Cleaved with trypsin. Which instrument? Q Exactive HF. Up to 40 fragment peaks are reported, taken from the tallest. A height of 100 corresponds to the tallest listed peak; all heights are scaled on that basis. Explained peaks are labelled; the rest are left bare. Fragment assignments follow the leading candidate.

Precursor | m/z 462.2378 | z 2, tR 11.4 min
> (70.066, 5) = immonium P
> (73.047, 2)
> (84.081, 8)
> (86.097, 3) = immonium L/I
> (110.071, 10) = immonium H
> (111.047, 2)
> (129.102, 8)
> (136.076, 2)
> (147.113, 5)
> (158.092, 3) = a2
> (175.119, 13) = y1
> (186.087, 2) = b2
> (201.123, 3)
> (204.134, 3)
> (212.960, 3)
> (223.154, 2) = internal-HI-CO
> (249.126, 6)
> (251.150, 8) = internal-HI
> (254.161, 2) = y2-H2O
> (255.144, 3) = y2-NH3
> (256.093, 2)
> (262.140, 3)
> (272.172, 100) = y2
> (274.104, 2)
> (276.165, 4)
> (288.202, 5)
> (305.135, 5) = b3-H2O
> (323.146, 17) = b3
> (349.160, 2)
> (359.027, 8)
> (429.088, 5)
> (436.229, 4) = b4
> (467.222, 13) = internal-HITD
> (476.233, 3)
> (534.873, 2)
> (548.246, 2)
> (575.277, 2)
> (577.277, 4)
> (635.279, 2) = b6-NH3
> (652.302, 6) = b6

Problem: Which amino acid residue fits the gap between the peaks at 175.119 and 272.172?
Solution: The gap is 97.053, which matches proline (P), residue mass 97.053.

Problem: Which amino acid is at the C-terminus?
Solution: Arginine (R).

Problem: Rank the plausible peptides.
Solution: {"NAHITDPR": 0.99}

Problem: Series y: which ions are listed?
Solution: y1 and y2.

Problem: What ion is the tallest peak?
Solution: mz=272.172; ion=y2; description=the last 2 residues (PR), charge 1+